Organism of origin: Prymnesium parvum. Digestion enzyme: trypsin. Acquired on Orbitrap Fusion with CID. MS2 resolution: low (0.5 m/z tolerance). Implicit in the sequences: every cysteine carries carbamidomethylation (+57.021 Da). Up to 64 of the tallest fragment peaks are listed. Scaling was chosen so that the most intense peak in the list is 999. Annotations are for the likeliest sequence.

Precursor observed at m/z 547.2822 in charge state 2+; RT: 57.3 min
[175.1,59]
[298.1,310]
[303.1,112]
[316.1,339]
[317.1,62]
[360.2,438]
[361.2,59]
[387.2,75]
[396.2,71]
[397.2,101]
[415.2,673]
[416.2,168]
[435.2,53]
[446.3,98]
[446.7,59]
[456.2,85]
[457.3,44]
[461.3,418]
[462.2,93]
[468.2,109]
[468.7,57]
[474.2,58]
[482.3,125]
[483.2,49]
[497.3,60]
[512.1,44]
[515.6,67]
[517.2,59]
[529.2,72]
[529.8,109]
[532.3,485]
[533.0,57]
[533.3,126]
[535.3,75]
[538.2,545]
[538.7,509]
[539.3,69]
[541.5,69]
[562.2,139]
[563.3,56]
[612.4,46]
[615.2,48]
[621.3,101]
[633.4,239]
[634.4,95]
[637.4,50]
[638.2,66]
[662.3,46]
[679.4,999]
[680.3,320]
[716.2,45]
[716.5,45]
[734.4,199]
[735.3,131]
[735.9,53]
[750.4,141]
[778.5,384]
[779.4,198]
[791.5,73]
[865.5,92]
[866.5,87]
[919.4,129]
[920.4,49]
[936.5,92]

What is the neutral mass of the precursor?
1092.550 Da [(m/z − 1.00728) × 2].

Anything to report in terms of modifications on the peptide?
None.

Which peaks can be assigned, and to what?
303.1 y_2
360.2 y_3
461.3 y_4
532.3 y_5
679.4 y_6
778.5 y_7
446.3 y_8(2+)
316.1 b_3
415.2 b_4
562.2 b_5
633.4 b_6
734.4 b_7
791.5 b_8
919.4 b_9
662.3 y_6-17
298.1 b_3-18
397.2 b_4-18
615.2 b_6-18
387.2 a_4
538.2 p-18(2+)
361.2 y_3 iso1
416.2 b_4 iso1
462.2 y_4 iso1
563.3 b_5 iso1
634.4 b_6 iso1
680.3 y_6 iso1
779.4 y_7 iso1
920.4 b_9 iso1

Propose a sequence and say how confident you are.
DSIVFATGQR 99%